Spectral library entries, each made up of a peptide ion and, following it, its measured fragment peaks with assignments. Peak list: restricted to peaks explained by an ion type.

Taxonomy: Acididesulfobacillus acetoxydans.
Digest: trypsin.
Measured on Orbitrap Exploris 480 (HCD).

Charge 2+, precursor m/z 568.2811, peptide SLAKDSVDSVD
[101.108,0.15](Imm-K)  [134.045,0.23](y1+)  [173.129,1.00](a2+)
[201.125,0.53](b2+)  [233.115,0.20](y2+)  [244.167,0.32](a3+)
[443.225,0.14](b9-H2O++)  [701.388,0.18](b7+)  [798.401,0.13](b8-H2O+)
[816.415,0.34](b8+)  [885.438,0.73](b9-H2O+)  [903.443,0.75](b9+)
[935.438,0.24](y9+)
Reliability: 0.99

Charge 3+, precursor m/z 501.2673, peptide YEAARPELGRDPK
[129.103,0.23](y1-H2O+)  [136.076,0.19](Imm-Y)  [147.115,0.07](y1+)
[226.158,0.07](y2-H2O+)  [244.167,1.00](y2+)  [265.121,0.08](a2+)
[572.293,0.08](b10++)  [591.281,0.19](b5+)  [605.341,0.23](y11++)
[629.817,0.33](b11++)  [669.865,0.12](y12++)
Reliability: 0.99

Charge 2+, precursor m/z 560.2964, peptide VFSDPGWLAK
[120.081,0.71](Imm-F)  [129.103,0.14](y1-H2O+)  [130.087,0.03](y1-NH3+)
[147.114,0.07](y1+)  [159.094,0.03](Imm-W)  [201.125,0.12](y2-NH3+)
[207.114,0.03](internal FS-CO)  [218.151,0.09](y2+)  [219.151,0.69](a2+)
[235.109,0.03](internal FS)  [247.145,0.23](b2+)  [331.238,0.09](y3+)
[334.180,0.03](b3+)  [336.199,0.03](y6++)  [454.249,0.07](internal PGWL)
[501.759,0.03](y9-H2O++)  [551.299,0.03](precursor-H2O++)  [574.334,0.04](y5+)
[671.391,1.00](y6+)  [786.420,0.08](y7+)  [873.451,0.46](y8+)
[1020.521,0.16](y9+)
Reliability: 0.99